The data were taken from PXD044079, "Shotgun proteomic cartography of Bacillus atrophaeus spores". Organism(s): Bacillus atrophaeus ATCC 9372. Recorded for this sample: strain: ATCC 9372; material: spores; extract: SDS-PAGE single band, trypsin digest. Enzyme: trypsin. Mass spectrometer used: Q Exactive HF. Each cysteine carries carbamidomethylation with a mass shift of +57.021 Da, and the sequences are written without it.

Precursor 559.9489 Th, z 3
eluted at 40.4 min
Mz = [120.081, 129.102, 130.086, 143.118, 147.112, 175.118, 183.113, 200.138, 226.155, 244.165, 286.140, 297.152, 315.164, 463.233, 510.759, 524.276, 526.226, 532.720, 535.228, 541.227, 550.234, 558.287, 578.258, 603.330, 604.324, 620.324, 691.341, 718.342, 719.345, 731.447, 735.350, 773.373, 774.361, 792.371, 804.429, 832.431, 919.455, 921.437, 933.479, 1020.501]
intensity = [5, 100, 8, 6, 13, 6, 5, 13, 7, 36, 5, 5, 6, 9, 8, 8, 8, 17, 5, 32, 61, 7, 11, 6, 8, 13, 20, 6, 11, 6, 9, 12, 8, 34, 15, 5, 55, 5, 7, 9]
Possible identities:
* GKTDGVTNIGDGTSVEK | 90%
Modified residues: none
Formula: C68H116N20O29
Monoisotopic mass: 1676.8217 Da
Cleavages seen: 6 of 16
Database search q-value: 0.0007
Protein: Ferrichrome ABC transporter ferrichrome-binding lipoprotein (BATR1942_14595, A0ABM5M103)
Precursor neutral mass: 1676.825 Da
Peak identities:
m/z 129.102: y1-H2O
m/z 130.086: y1-NH3
m/z 147.112: y1
m/z 558.287: b6
m/z 620.324: y6
m/z 735.350: y7
m/z 773.373: b8
m/z 774.361: y8-H2O
m/z 792.371: y8